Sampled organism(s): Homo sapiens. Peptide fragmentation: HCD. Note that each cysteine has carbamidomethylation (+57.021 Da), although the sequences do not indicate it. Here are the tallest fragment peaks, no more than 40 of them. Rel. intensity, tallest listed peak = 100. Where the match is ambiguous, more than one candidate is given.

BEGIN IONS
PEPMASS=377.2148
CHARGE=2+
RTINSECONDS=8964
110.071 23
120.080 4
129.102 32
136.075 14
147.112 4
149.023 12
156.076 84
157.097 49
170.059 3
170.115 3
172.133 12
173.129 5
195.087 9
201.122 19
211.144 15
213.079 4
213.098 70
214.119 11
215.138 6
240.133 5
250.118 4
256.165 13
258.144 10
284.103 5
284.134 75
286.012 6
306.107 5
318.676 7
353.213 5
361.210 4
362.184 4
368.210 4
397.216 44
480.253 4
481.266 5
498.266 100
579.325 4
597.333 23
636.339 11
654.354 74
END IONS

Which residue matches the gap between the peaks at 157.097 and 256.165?
The gap comes to 99.068. The residue that fits is valine (V), residue mass 99.068.

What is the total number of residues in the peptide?
8 residues in total.

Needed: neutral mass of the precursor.
Computed: 752.415 Da. Method: (m/z − 1.00728) × 2.

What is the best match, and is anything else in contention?
VGVTLAGH (prob. 0.99)

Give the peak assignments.
110.071 [immonium H], 129.102 [a2], 156.076 [y1], 157.097 [b2], 173.129 [VT-CO internal], 195.087 [y2-H2O], 201.122 [VT internal], 213.098 [y2], 215.138 [TL internal], 240.133 [GVT-H2O internal], 256.165 [b3], 258.144 [GVT internal], 284.134 [y3], 318.676 [y7-H2O(2+)], 368.210 [precursor-H2O(2+)], 397.216 [y4], 480.253 [y5-H2O], 498.266 [y5], 579.325 [y6-H2O], 597.333 [y6], 636.339 [y7-H2O], 654.354 [y7]

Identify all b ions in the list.
b2 and b3.

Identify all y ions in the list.
y1, y2, y3, y4, y5, y6 and y7.

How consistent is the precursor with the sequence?
From the calculated m/z, 377.2163, an error of -4.0 ppm follows.